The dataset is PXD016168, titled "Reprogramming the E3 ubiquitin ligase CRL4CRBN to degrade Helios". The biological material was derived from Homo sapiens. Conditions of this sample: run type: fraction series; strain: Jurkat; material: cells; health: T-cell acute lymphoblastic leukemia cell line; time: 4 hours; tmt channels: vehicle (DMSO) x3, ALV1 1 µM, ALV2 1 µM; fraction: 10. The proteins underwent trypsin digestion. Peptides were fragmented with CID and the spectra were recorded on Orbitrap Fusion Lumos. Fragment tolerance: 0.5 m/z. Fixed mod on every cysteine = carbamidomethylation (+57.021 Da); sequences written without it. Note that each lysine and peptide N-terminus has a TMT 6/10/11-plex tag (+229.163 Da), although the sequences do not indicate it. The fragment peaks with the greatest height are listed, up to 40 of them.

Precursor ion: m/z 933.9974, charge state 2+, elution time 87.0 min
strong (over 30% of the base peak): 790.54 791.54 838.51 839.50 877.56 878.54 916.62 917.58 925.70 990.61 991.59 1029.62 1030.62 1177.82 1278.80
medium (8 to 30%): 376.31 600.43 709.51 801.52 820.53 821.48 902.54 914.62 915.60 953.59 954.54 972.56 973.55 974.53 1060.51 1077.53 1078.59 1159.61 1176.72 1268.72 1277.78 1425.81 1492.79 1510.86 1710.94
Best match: QLENSLN[Deamidated]EFGEK
Chance of being right: 0.99
PTMs: deamidation on N7; Precursor error: +1.4 ppm; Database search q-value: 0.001; Organism: Homo sapiens; Neutral mass: 1865.980 Da; Order taken from the database: Q1-E3, N4-S5, F9-E11
Assigned peaks: y1 at 376.31, y4 at 709.51, y5 at 838.51, y6 at 953.59, b3 at 600.43, b5 at 801.52, b6 at 914.62, b7 at 1029.62, y5-H2O at 820.53, y5-NH3 at 821.48, y11-NH3 at 1492.79, a9 at 1277.78